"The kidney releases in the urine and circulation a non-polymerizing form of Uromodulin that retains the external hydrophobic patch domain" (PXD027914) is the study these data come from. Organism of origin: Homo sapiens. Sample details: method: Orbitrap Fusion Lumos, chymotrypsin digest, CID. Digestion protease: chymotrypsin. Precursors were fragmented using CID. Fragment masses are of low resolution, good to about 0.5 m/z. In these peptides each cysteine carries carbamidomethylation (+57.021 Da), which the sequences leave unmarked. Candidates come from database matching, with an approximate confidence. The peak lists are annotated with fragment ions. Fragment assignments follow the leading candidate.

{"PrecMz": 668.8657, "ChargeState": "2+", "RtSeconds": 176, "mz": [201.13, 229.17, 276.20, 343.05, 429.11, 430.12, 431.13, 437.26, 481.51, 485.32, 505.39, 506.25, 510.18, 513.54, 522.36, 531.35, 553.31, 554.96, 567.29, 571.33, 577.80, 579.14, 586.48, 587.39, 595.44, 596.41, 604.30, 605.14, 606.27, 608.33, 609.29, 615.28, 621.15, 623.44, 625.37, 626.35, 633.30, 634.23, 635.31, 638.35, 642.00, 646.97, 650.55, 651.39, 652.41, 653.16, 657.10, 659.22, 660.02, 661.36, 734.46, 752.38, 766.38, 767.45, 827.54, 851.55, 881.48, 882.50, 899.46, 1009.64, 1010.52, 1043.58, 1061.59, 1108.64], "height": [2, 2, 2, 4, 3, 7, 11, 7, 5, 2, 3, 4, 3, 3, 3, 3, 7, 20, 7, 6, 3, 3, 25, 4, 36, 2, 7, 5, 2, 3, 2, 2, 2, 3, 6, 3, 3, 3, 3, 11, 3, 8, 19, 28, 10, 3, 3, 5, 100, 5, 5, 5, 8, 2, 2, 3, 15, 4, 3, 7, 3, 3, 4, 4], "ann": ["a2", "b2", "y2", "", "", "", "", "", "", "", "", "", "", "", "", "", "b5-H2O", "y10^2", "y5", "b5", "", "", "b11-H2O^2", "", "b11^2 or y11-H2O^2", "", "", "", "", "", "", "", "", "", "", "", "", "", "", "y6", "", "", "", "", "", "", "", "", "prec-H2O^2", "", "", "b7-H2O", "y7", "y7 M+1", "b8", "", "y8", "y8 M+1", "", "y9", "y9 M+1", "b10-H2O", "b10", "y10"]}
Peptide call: EVVKDKAGPHKE
P(correct): 99%
PTMs: none
Calculated monoisotopic mass: 1335.7147 Da
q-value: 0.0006
Taxon: Homo sapiens